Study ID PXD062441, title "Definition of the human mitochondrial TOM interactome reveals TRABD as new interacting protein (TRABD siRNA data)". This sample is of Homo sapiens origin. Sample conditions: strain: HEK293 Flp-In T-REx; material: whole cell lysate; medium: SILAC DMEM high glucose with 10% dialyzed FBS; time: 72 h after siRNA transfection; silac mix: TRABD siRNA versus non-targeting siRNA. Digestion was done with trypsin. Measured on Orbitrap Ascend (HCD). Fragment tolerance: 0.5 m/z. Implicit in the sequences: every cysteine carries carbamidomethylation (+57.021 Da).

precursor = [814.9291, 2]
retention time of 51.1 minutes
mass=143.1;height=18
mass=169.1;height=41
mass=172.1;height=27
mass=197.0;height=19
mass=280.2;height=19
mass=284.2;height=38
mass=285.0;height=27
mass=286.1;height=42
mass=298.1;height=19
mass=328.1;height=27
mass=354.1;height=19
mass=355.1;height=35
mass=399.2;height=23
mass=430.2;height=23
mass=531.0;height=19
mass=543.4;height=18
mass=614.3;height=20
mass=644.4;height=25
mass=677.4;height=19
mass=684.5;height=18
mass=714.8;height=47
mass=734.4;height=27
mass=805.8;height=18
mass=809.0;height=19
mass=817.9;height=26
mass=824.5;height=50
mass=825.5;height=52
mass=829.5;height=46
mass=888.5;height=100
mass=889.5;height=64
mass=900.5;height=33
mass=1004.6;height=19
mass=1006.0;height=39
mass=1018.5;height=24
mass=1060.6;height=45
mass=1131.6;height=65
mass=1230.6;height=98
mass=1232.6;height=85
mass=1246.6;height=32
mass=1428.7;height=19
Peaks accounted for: b3-H2O (280.2), y2-H2O (284.2), b3 (298.1), y3 (430.2), y9^2 (531.0), y4 (543.4), y5 (644.4), y13^2 (714.8), p-H2O^2 (805.8), y7 (829.5), y8 (900.5), y9 (1060.6), y10 (1131.6), y11 (1232.6), y13 (1428.7)
Proposed peptide: LSPVTACAGQTLQFK(+8)
Reliability: very high
Calculated monoisotopic mass: 1627.8483 Da; Share of listed intensity explained: 37%; Backbone bonds with an ion: 10 of 14; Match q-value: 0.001; From protein: NHL repeat-containing protein 2 (NHLRC2, Q8NBF2); Location: 603-617; Measured neutral mass: 1627.844 Da; Order not shown by the fragments: L1-S2, G9-Q10, Q13-K15